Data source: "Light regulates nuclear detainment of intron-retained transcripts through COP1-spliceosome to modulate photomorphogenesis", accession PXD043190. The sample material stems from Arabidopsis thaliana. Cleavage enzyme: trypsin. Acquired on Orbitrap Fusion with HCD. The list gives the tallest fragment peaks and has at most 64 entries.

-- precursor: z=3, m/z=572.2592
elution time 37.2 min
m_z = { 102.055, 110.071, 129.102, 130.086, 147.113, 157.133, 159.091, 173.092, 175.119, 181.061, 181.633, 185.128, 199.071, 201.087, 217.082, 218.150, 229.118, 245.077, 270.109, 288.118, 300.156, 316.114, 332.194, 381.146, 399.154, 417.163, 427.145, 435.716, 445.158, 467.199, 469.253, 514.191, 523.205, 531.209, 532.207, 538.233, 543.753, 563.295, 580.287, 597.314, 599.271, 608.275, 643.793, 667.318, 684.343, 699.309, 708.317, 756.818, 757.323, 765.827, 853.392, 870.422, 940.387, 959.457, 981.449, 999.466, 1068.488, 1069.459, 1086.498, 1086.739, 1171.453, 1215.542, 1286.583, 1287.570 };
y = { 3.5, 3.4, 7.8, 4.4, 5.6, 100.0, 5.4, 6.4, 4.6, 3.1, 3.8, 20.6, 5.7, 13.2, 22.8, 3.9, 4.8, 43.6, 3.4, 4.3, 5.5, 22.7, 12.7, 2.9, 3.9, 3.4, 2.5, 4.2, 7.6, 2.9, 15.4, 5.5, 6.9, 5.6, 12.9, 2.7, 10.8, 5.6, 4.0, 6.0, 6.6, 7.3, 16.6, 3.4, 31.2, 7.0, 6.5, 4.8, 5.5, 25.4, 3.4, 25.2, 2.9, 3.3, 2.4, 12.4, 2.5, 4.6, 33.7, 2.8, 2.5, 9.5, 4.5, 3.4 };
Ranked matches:
* AIDEAESEWSQHNAK: 99%
Calculated monoisotopic mass: 1713.7594 Da; Share of listed intensity explained: 90%; Bonds covered: 13 of 14; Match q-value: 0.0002; Precursor neutral mass: 1713.756 Da
Interpreted peaks:
147.11 → y1
218.15 → y2
332.19 → y3
469.25 → y4
597.31 → y5
684.34 → y6
870.42 → y7
435.72 → y7++
999.47 → y8
1086.50 → y9
543.75 → y9++
1215.54 → y10
608.28 → y10++
1286.58 → y11
643.79 → y11++
708.32 → y12++
765.83 → y13++
185.13 → b2
300.16 → b3
129.10 → y1-H2O
130.09 → y1-NH3
580.29 → y5-NH3
667.32 → y6-NH3
853.39 → y7-NH3
981.45 → y8-H2O
1068.49 → y9-H2O
599.27 → y10-H2O++
699.31 → y12-H2O++
756.82 → y13-H2O++
157.13 → a2
173.09 → EA-CO internal
199.07 → ES-H2O internal
201.09 → EA internal
217.08 → ES internal
229.12 → ID internal
245.08 → DE internal
270.11 → AES-H2O internal
288.12 → AES internal
316.11 → DEA internal
417.16 → EAES internal
445.16 → DEAE internal
467.20 → SQHN internal
532.21 → ESEW internal
102.06 → immonium E
110.07 → immonium H
159.09 → immonium W
757.32 → y13-H2O++ 13C